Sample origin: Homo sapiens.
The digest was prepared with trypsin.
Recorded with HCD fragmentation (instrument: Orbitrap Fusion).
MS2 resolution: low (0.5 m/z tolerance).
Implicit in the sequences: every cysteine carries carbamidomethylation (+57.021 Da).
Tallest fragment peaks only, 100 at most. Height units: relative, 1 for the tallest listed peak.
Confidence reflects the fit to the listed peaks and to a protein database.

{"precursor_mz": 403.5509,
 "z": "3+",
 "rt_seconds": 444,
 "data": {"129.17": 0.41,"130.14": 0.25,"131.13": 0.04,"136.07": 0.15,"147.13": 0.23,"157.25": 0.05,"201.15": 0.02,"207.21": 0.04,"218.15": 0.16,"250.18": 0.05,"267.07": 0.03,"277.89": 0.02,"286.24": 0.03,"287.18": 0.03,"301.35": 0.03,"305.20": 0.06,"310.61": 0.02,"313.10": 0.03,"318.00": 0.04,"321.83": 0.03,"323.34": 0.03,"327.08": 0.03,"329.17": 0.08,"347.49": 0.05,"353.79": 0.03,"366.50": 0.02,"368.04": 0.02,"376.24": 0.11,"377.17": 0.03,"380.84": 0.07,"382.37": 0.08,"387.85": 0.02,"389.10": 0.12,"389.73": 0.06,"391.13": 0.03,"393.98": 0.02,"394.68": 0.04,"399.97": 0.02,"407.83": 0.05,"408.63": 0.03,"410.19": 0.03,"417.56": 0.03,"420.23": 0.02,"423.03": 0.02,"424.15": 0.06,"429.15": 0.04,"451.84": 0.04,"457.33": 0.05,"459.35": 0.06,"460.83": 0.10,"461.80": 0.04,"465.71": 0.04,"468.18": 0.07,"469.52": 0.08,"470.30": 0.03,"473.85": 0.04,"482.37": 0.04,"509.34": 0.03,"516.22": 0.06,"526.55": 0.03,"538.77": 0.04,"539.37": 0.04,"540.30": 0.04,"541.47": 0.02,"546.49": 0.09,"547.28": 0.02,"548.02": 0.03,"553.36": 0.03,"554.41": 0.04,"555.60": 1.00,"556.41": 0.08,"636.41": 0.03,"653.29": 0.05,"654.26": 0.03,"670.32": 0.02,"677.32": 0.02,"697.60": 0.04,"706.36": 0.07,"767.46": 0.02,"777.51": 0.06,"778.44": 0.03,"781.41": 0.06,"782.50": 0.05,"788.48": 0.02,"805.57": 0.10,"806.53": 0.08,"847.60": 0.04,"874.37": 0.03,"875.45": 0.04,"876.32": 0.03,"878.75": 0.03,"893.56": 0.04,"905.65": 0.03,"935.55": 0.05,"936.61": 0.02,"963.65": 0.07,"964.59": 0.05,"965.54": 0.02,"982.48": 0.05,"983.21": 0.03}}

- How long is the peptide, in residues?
  It has 11 residues.

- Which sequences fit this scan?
  VGDRKNYASAK [0.99]

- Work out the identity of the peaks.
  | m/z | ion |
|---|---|
| 129.17 | a2 or y1-H2O |
| 136.07 | Y immonium |
| 147.13 | y1 |
| 218.15 | y2 |
| 287.18 | y3-H2O |
| 305.20 | y3 |
| 376.24 | y4 |
| 377.17 | y4 iso1 |
| 410.19 | b4-H2O |
| 469.52 | y8^2 |
| 546.49 | y10-H2O^2 |
| 555.60 | y10^2 |
| 670.32 | b6 |
| 781.41 | y7 |

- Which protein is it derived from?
  Nucleolar protein 58 (NOP58, Q9Y2X3), residues 211 to 221.